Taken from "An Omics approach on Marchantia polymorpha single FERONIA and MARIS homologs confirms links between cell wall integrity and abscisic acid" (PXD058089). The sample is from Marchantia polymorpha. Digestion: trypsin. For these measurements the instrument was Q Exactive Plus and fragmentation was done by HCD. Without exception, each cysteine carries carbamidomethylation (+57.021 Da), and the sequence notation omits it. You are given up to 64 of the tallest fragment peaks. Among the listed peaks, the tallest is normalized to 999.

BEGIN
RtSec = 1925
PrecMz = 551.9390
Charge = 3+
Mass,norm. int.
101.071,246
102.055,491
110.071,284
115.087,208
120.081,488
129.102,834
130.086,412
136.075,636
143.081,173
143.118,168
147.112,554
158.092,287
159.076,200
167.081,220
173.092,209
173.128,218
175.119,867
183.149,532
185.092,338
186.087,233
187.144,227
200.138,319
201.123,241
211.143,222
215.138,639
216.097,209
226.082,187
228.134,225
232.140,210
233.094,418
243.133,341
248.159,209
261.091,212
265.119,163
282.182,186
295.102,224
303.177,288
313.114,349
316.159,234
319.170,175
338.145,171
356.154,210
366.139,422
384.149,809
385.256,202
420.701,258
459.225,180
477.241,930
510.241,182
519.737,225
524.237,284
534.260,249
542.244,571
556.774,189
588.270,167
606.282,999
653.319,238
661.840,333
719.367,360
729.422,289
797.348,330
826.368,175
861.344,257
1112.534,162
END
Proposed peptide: EMAPIANSNGNVAHTK
Confidence: 90%
Molecular formula: C68H112N22O24S
Mass error: +0.7 ppm
Intensity explained: 21%
Cleavages seen: 5 of 15
From protein: Proton pump-interactor 1 (AXG93_4280s1100, A0A176WN40)
Location: 541-556
Taxon: Marchantia polymorpha
Residues the ladder does not order: E1-M2, P4-I5, A6-H14
Fragment matches:
- 102.06: a1+
- 110.07: imm H
- 129.10: y1-H2O+
- 130.09: y1-NH3+
- 147.11: y1+
- 233.09: a2+
- 248.16: y2+
- 261.09: b2+
- 556.77: y11++
- 661.84: y13++
- 797.35: b8-NH3+
- 1112.53: y11+